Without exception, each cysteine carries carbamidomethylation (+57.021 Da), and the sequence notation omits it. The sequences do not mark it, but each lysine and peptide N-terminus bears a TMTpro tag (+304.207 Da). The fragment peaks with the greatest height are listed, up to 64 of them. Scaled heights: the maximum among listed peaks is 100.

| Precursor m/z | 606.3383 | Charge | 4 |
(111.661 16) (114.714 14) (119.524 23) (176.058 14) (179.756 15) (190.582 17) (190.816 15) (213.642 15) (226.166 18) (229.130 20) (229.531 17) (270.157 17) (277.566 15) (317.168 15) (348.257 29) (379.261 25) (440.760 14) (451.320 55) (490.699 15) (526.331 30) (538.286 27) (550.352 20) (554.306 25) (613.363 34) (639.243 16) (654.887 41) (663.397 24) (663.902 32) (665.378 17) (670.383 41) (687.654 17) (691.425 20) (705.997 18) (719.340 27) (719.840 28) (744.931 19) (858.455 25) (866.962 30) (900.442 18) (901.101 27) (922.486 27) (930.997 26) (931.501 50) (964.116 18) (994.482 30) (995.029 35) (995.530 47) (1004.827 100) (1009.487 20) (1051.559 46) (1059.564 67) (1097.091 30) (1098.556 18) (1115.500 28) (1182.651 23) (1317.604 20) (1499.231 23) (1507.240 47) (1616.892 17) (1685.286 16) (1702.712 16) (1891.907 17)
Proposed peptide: EVDLKDYEDQQK
Certainty: almost certain, 99%
Mods: only the fixed ones; Theoretical neutral mass: 2421.3209 Da; Intensity explained: 32%; Cleavages seen: 8 of 11; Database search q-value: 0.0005; From protein: Fibrinogen alpha chain (FGA, P02671); Location: 191-202; Taxon: Homo sapiens; Order not shown by the fragments: L4-D6, E8-D9
Peak labels:
(111.661 16) [none] (114.714 14) [none] (119.524 23) [none] (176.058 14) [none] (179.756 15) [none] (190.582 17) [none] (190.816 15) [none] (213.642 15) [none] (226.166 18) [y(1)^2] (229.130 20) [none] (229.531 17) [none] (270.157 17) [none] (277.566 15) [none] (317.168 15) [none] (348.257 29) [none] (379.261 25) [none] (440.760 14) [none] (451.320 55) [y(1)] (490.699 15) [none] (526.331 30) [none] (538.286 27) [none] (550.352 20) [c(2)] (554.306 25) [none] (613.363 34) [none] (639.243 16) [none] (654.887 41) [b(6)^2] (663.397 24) [c(6)^2] (663.902 32) [c(6)^2 isotope] (665.378 17) [c(3)] (670.383 41) [none] (687.654 17) [none] (691.425 20) [z(3)] (705.997 18) [none] (719.340 27) [none] (719.840 28) [none] (744.931 19) [c(7)^2] (858.455 25) [b(9)^2] (866.962 30) [c(9)^2] (900.442 18) [none] (901.101 27) [none] (922.486 27) [b(10)^2] (930.997 26) [c(10)^2] (931.501 50) [c(10)^2 isotope] (964.116 18) [none] (994.482 30) [none] (995.029 35) [y(11)^2] (995.530 47) [y(11)^2 isotope] (1004.827 100) [none] (1009.487 20) [none] (1051.559 46) [none] (1059.564 67) [none] (1097.091 30) [none] (1098.556 18) [z(6)] (1115.500 28) [none] (1182.651 23) [none] (1317.604 20) [none] (1499.231 23) [none] (1507.240 47) [none] (1616.892 17) [c(8)-1] (1685.286 16) [none] (1702.712 16) [none] (1891.907 17) [none]

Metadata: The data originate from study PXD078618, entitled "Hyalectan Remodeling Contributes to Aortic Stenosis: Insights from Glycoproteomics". Sample origin: Homo sapiens. Sample conditions: material: aortic valve leaflet; extract: guanidine HCl extract, glycopeptide enriched (HILIC-Z); multiplexed groups: control valve, noncalcified and calcified regions of diseased valve, pooled reference. Proteins were digested with trypsin. Instrument: Orbitrap Ascend, EThcD.